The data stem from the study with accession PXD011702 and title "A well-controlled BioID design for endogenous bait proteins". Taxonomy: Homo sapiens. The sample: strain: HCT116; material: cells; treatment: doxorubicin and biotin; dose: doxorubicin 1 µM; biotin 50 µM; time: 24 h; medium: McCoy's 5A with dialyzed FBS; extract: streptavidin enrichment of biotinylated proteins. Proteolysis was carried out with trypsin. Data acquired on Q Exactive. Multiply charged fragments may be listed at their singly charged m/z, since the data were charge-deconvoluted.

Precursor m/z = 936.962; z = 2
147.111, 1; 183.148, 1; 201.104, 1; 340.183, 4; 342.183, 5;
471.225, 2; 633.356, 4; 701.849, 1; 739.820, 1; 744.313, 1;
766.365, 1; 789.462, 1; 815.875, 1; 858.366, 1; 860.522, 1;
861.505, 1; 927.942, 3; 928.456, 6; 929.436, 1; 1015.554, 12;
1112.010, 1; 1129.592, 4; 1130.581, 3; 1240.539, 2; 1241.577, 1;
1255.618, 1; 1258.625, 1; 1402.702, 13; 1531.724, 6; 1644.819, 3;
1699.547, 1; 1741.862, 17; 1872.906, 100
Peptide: MPIEGSENPERPFLEK (high)
Mods: none; Calculated mass: 1871.9087 Da; Backbone bonds with an ion: 10 of 15; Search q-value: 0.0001; Protein's organism: Homo sapiens; Observed mass: 1871.909 Da
What each peak is: 147.11 -> y(1) +K, 633.36 -> y(5), 789.46 -> y(6) +R, 1015.55 -> y(8) +PE, 1129.59 -> y(9) +N, 1258.63 -> y(10) +E, 1402.70 -> y(12) +GS, 701.85 -> y(12)^2+, 1531.72 -> y(13) +E, 766.37 -> y(13)^2+, 1644.82 -> y(14) +I, 1741.86 -> y(15) +P, 342.18 -> b(3) +MPI, 471.23 -> b(4) +E, 744.31 -> b(7) +GSE, 858.37 -> b(8) +N, 1240.54 -> b(11) +PER, 201.10 -> a(2), 927.94 -> parent-H2O^2+, 928.46 -> parent-NH3^2+, 1872.91 -> parent, 340.18 -> int. PIE